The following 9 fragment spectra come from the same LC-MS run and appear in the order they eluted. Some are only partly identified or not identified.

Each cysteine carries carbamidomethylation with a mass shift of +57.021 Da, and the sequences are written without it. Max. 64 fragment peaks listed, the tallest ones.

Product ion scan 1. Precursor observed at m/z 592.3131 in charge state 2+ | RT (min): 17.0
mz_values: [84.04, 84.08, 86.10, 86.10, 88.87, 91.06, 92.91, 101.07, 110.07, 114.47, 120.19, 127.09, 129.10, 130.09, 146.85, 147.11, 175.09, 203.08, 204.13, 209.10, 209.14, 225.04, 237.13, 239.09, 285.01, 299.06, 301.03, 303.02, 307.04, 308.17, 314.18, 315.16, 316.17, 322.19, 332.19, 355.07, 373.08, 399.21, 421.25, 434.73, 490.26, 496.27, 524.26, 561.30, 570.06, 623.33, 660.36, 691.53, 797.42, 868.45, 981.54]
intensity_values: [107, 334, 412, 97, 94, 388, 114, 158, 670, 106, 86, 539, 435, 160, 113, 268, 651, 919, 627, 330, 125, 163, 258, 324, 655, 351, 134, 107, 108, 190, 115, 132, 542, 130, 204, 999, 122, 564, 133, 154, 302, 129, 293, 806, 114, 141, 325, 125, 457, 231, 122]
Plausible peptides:
#1 AMLAHVASAQGK, probability 99%
Modifications: none
Fragment assignments: 203.08 is b2; 561.30 is y6; 110.07 is Imm-H; 175.09 is a2; 204.13 is y2; 399.21 is y8(2+); 316.17 is b3; 797.42 is y8; 129.10 is y1-18; 86.10 is Imm-L/I; 84.08 is Imm-K-17; 209.10 is int. AH; 660.36 is y7; 490.26 is y5; 524.26 is b5; 147.11 is y1; 237.13 is int. HV; 868.45 is y9; 332.19 is y3; 308.17 is int. AHV; 130.09 is y1-17; 101.07 is Imm-Q; 434.73 is y9(2+); 623.33 is b6; 421.25 is int. LAHV; 315.16 is y3-17; 322.19 is int. LAH; 496.27 is a5; 209.14 is int. HV-28; 981.54 is y10; 84.04 is Imm-Q-17

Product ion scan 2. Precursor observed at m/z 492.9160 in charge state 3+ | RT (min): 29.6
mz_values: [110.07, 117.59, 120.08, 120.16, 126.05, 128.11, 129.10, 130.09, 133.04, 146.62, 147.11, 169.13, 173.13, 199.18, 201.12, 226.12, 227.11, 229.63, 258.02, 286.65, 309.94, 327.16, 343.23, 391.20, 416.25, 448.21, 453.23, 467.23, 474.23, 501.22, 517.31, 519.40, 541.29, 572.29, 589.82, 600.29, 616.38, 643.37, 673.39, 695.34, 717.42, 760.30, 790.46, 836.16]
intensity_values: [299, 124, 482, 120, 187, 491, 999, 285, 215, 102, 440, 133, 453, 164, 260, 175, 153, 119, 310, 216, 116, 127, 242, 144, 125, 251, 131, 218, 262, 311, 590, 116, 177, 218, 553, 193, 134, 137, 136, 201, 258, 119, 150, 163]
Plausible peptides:
#1 SRPCVCTVTQIR, probability 90%
Modifications: only the fixed ones
Fragment assignments: 517.31 is y4; 501.22 is b4; 717.42 is y6; 572.29 is a5; 133.04 is Imm-C(cam); 600.29 is b5; 227.11 is b2-17; 616.38 is y5

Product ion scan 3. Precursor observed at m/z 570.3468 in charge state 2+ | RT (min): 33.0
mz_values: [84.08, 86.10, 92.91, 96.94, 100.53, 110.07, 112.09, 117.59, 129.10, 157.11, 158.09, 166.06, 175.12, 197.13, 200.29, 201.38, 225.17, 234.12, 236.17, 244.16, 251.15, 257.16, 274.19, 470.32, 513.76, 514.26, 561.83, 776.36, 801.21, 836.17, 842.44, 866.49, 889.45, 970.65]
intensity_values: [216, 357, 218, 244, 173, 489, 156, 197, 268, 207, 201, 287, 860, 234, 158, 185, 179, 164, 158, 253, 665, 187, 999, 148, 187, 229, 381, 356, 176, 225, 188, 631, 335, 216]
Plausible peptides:
#1 RLLAVSPEVR, probability 60%
Fragment assignments: 274.19 is y2; 175.12 is y1; 866.49 is b8; 561.83 is prec-17(2+); 86.10 is Imm-L/I; 157.11 is y1-18; 158.09 is y1-17; 257.16 is y2-17; 112.09 is Imm-R-17

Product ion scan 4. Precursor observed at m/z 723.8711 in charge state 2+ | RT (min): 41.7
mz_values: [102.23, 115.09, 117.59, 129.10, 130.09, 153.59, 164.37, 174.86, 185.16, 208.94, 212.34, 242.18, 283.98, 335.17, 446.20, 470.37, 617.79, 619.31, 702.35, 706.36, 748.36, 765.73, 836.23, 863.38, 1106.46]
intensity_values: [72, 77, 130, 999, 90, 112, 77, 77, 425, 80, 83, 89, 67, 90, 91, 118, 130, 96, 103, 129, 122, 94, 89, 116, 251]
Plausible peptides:
#1 VIKGWDEGVQGMK, probability 90%
Modifications: none
Fragment assignments: 129.10 is y1-18; 185.16 is a2; 617.79 is y11(2+); 748.36 is y7; 863.38 is y8; 446.20 is y4-17; 335.17 is y3; 130.09 is y1-17

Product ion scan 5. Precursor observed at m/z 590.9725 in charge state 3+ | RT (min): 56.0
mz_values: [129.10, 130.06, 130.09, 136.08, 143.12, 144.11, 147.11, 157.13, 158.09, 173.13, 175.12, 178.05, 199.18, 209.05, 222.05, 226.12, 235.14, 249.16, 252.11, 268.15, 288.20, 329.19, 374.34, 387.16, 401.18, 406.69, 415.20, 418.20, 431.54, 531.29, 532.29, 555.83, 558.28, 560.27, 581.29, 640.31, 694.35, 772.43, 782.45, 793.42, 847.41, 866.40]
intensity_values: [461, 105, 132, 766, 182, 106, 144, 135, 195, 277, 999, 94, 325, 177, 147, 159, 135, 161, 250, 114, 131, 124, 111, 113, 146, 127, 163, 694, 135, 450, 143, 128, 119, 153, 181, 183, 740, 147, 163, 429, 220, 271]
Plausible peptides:
#1 NHPTINTSLVYIGADR, probability 90%
Modifications: none
Fragment assignments: 175.12 is y1; 136.08 is Imm-Y; 694.35 is y6; 418.20 is y4; 531.29 is y5; 793.42 is y7; 252.11 is b2; 847.41 is b8-18; 158.09 is y1-17; 401.18 is y4-17

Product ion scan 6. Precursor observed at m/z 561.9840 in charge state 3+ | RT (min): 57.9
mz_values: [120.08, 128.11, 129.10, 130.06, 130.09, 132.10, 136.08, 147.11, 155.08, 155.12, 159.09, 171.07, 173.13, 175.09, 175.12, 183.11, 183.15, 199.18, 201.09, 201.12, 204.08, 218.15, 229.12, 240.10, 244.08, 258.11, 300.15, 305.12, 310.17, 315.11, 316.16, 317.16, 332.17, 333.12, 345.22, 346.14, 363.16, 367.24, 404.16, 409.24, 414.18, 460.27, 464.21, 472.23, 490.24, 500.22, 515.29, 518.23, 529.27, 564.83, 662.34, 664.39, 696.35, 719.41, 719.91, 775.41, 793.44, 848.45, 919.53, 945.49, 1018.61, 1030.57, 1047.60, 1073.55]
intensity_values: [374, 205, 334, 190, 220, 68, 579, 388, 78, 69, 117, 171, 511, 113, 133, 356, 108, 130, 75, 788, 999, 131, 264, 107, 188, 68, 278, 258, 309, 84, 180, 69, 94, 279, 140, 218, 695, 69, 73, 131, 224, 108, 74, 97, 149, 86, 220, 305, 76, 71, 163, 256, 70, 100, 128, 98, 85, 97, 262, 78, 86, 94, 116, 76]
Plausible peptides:
#1 VEQPLRLPVQDVYK, probability 90%
Modifications: none
Fragment assignments: 201.12 is a2; 136.08 is Imm-Y; 147.11 is y1; 129.10 is y1-18; 310.17 is y2; 229.12 is b2; 664.39 is y11(2+); 130.09 is y1-17; 409.24 is y3; 719.91 is y12-17(2+); 719.41 is y12-18(2+); 848.45 is y7; 367.24 is int. PLR

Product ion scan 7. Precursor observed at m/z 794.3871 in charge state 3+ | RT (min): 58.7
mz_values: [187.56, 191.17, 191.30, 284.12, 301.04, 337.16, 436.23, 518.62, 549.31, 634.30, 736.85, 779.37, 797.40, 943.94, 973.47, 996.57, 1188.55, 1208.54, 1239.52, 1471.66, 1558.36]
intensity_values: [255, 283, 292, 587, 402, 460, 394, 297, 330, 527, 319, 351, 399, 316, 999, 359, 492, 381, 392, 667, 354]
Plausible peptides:
#1 AQHVITM(ox)IPGEGTGPEICEAVR, probability 90%
Modifications: oxidation on M7
Fragment assignments: 973.47 is y8; 1471.66 is y14; 284.12 is int. PGE; 634.30 is y5; 1188.55 is y11; 337.16 is b3; 797.40 is b7; 436.23 is b4; 779.37 is b7-18; 549.31 is b5

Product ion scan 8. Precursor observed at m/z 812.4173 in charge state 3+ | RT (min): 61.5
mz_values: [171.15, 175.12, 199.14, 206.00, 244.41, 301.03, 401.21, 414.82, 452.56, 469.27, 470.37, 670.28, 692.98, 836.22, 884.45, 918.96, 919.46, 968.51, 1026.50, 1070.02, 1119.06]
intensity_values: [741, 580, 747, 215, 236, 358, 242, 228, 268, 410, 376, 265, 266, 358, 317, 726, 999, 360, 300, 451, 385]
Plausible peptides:
#1 VVVSDVPGTTRDPIDSLVTHGDR, probability 60%
Fragment assignments: 919.46 is y17(2+) isotope; 199.14 is b2; 171.15 is a2; 918.96 is y17(2+); 175.12 is y1; 1119.06 is y21(2+); 884.45 is y8

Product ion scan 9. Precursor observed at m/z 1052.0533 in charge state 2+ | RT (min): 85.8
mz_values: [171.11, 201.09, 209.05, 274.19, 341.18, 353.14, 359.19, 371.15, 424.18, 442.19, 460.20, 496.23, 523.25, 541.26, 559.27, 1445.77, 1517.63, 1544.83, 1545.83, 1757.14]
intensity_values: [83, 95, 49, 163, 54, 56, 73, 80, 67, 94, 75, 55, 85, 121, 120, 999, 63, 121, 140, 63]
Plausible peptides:
#1 AESTAVVPATGLQQYLAEVR, probability 90%
Modifications: none
Fragment assignments: 1445.77 is y13; 274.19 is y2; 1545.83 is y14 isotope; 541.26 is b6-18; 1544.83 is y14; 559.27 is b6; 201.09 is b2; 442.19 is b5-18; 171.11 is int. AV; 371.15 is b4-18; 460.20 is b5; 359.19 is int. STAV

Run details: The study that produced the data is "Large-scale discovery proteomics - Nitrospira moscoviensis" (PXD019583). Sample: Nitrospira moscoviensis. Experimental condition: run type: fraction series; strain: M-1; genome: NZ_CP011801.1; material: cells; medium: NOB mineral salts medium with nitrite; setting: membrane bioreactor, steady state; extract: soluble protein fraction, high pH reversed-phase fractionated; fraction: high pH fraction 5. The digesting enzyme was trypsin. Measured on Q Exactive.